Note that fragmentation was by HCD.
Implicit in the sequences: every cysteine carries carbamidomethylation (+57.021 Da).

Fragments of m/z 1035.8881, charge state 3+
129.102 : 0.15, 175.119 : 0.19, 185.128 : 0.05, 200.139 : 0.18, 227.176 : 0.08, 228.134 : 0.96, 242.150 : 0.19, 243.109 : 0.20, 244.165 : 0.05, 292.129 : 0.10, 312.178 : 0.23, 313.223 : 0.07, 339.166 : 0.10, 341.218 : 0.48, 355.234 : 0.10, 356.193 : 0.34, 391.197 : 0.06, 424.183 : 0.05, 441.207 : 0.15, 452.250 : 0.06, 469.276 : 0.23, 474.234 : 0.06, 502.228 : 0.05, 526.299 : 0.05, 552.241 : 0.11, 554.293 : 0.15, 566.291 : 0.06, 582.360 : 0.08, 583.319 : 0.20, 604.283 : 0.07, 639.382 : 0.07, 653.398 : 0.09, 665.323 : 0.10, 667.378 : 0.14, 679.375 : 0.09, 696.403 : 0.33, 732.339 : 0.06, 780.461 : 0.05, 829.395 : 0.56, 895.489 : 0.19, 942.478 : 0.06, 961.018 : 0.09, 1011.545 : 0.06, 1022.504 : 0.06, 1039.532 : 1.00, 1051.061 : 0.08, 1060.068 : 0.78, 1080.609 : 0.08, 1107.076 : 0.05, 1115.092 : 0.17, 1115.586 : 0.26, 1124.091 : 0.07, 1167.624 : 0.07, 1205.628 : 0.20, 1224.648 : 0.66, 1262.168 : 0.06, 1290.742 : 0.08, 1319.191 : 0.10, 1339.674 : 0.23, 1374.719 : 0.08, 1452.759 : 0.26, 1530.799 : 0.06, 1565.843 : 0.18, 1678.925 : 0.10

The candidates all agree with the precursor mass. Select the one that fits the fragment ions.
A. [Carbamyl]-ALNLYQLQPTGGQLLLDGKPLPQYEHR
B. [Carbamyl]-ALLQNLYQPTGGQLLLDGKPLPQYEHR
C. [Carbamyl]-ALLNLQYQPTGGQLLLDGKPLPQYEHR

Choice B, [Carbamyl]-ALLQNLYQPTGGQLLLDGKPLPQYEHR. Looking at matched b and y ions, we get 18 for A, 25 for B and 21 for C.

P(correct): 99%
Fragment ions: 175.119 (y1+), 200.139 (a2+), 227.176 (LL internal), 228.134 (b2+), 242.150 (LQ internal), 243.109 (QN internal), 292.129 (YQ internal), 312.178 (y2+), 313.223 (a3+), 341.218 (b3+), 355.234 (LLQ internal), 356.193 (LQN internal), 391.197 (NLY internal), 441.207 (PTGGQ internal), 452.250 (b4-NH3+), 469.276 (b4+), 554.293 (PTGGQL internal), 566.291 (b5-NH3+), 583.319 (b5+), 604.283 (y4+), 679.375 (b6-NH3+), 696.403 (b6+), 732.339 (y5+), 829.395 (y6+), 895.489 (y15-NH3++), 942.478 (y7+), 961.018 (y17++), 1011.545 (y18++), 1022.504 (y8-NH3+), 1039.532 (y8+), 1051.061 (y19-H2O++), 1060.068 (y19++), 1115.092 (y20-H2O++), 1115.586 (y20-NH3++), 1124.091 (y20++), 1167.624 (y9+), 1205.628 (y21++), 1224.648 (y10+), 1262.168 (y22++), 1319.191 (y23++), 1339.674 (y11+), 1374.719 (y24-NH3++), 1452.759 (y12+), 1565.843 (y13+), 1678.925 (y14+)